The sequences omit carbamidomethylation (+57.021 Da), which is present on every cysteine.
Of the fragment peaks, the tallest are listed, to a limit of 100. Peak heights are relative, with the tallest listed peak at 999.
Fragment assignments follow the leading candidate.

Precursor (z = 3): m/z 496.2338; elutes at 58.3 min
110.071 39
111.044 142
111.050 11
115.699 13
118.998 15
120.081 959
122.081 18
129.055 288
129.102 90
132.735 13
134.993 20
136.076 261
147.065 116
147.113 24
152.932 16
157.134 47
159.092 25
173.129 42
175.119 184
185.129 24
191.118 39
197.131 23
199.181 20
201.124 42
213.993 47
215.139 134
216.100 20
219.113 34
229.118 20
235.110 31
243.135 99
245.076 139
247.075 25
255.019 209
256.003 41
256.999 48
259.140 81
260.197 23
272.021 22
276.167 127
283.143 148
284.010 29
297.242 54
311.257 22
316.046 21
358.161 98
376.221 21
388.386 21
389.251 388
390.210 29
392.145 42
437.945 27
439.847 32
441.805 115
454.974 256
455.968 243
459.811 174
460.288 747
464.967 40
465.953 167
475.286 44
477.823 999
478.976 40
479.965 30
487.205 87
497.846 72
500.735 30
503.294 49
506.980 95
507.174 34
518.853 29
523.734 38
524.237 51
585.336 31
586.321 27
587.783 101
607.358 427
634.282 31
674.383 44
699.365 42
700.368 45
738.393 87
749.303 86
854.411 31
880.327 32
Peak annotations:
175.12 → y1+
276.17 → y2+
389.25 → y3+
460.29 → y4+
607.36 → y5+
738.39 → y6+
243.14 → b2+
358.16 → b3+
487.21 → b4+
749.30 → b6+
259.14 → y2-NH3+
215.14 → a2+
157.13 → internal-AL-CO
185.13 → internal-AL
191.12 → internal-FA-CO
219.11 → internal-FA
245.08 → internal-ED
247.08 → internal-DM
392.15 → internal-DEF
507.17 → internal-DEFD
120.08 → imm(F)
Candidate sequences:
1. LEDEFDMFALTR, very high, 99%
Modified residues: none | Chemical formula: C66H99N15O22S | Theoretical neutral mass: 1485.6810 Da | Bond coverage: 9 of 11 | Protein match: Target of Myb1 membrane trafficking protein (TOM1, O60784) | Location: 362-373 | Protein's organism: Homo sapiens | Observed mass: 1485.680 Da

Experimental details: Sample: Homo sapiens. Digestion was done with trypsin. Fragmentation = HCD.